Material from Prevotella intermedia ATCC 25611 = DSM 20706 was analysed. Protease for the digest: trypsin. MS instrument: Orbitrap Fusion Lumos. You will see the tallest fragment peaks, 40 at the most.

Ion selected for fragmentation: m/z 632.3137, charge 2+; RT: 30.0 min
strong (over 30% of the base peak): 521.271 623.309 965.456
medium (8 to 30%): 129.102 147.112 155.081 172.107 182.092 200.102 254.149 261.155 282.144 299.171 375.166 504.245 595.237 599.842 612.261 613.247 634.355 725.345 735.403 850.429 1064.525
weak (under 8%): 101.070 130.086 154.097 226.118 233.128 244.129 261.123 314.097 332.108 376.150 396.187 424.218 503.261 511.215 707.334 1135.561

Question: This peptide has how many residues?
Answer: Residue count: 11.

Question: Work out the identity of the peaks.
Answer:
y1 +K	147.11
y2 +N	261.16
y3 +Y	424.22
y4 +P	521.27
y5 +L	634.36
y6 +T	735.40
y7 +D	850.43
y8 +D	965.46
y9 +V	1064.53
y10 +A	1135.56
b2 +QA	200.10
b3 +V	299.17
y1-H2O	129.10
y1-NH3	130.09
y2-NH3	244.13
y4-H2O	503.26
y4-NH3	504.25
b2-H2O	182.09
b3-NH3	282.14
b4-H2O	396.19
b5-H2O	511.22
b6-H2O	612.26
b6-NH3	613.25
b7-H2O	725.35
a1	101.07
a2	172.11
precursor-H2O(2+)	623.31
internal PY-CO	233.13
internal PY	261.12
internal DDT-H2O	314.10
internal DDT	332.11
internal PYN	375.17

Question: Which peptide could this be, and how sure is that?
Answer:
  QAVDDTLPYNK [very high]